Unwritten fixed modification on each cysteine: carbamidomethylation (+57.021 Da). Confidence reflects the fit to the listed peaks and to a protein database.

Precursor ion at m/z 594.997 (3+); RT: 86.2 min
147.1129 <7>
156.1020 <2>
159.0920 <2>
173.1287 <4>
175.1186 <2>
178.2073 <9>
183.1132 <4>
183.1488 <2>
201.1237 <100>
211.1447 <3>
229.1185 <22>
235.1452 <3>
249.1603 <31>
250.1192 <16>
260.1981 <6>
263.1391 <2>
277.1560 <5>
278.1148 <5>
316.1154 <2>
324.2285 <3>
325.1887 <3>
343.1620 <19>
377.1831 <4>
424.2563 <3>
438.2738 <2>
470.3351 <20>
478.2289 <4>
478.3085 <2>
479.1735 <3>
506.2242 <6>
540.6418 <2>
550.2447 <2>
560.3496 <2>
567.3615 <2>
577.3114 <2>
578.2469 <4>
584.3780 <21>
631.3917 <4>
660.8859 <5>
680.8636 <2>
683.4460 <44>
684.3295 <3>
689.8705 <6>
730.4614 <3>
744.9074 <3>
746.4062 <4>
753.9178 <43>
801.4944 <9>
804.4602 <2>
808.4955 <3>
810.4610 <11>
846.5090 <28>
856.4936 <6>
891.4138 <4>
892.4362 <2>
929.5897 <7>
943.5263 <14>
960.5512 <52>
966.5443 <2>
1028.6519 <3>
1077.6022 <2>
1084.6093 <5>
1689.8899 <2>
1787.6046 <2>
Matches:
- YLGEEYVKAVTNLRK, probability 99%
Monoisotopic mass: 1781.9676 Da
Measured neutral mass: 1781.969 Da
Order not fixed by the main ion series: G3-E4, E5-Y6, T11-R14
Fragment ions: y1 (147.11), a2 (249.16), b2 (277.16), GEE internal (316.12), y14^3 (540.64), y5 (631.39), y11^2 (660.89), y6 (730.46), y13-H2O^2 (744.91), y13^2 (753.92), y7 (801.49), y14^2 (810.46), y8 (929.59), y9 (1028.65)
Apparently also in the isolation window: DINYVNPIIK, 2+, precursor 594.84. Ions: b2 (229.12), y2 (260.20), b3 (343.16), y4 (470.34), b4 (506.22), y5 (584.38), y6 (683.45), y7 (846.51), y8 (960.55)

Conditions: Origin (species): Macaca mulatta. Sample details: material: depleted plasma; health: cortical injury of primary motor cortex; time: 14 days after injury (before second infusion). Digestion enzyme: trypsin. MS2 spectra: HCD, acquired on Orbitrap Fusion Lumos.